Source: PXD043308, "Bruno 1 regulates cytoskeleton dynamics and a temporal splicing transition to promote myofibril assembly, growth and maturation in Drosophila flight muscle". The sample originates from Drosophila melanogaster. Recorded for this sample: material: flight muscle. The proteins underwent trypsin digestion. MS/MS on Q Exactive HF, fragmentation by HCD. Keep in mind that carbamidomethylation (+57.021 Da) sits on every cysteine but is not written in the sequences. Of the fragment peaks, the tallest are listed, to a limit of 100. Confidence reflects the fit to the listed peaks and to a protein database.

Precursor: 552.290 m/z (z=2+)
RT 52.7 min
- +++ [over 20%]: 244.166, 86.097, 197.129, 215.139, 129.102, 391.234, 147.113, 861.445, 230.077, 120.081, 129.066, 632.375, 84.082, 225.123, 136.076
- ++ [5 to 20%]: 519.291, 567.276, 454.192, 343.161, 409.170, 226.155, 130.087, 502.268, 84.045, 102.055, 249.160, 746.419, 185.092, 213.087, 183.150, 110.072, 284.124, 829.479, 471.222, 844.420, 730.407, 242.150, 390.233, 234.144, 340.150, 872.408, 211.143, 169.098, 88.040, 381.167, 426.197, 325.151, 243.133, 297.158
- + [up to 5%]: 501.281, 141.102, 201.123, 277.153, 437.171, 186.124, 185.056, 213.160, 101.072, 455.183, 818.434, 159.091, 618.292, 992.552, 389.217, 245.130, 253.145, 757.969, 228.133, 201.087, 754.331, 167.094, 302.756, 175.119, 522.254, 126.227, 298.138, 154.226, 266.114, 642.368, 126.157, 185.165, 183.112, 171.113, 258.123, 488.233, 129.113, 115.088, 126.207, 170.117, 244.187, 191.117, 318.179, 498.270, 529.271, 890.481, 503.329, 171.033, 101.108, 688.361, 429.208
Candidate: EIDNLQFPK
Est. probability: 99%
Other candidates: n/a
Chemical formula: C50H78N12O16
Theoretical neutral mass: 1102.5659 Da
Matched intensity: 64%
Backbone bonds with an ion: 7 of 8
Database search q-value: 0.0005
Measured neutral mass: 1102.565 Da
Residues whose order the peaks leave open: E1-I2
Fragment matches: 147.113 y1, 244.166 y2, 391.234 y3, 519.291 y4, 632.375 y5, 746.419 y6, 861.445 y7, 243.133 b2, 129.102 y1-H2O, 130.087 y1-NH3, 226.155 y2-H2O, 501.281 y4-H2O, 502.268 y4-NH3, 844.420 y7-NH3, 225.123 b2-H2O, 340.150 b3-H2O, 454.192 b4-H2O, 567.276 b5-H2O, 102.055 a1, 215.139 a2, 228.133 int NL, 230.077 int DN, 242.150 int LQ, 245.130 int FP, 343.161 int IDN, 389.217 int LQF, 471.222 int DNLQ, 84.045 imm. E-H2O, 84.082 imm. K-NH3, 86.097 imm. L/I, 88.040 imm. D, 101.072 imm. Q, 101.108 imm. K, 120.081 imm. F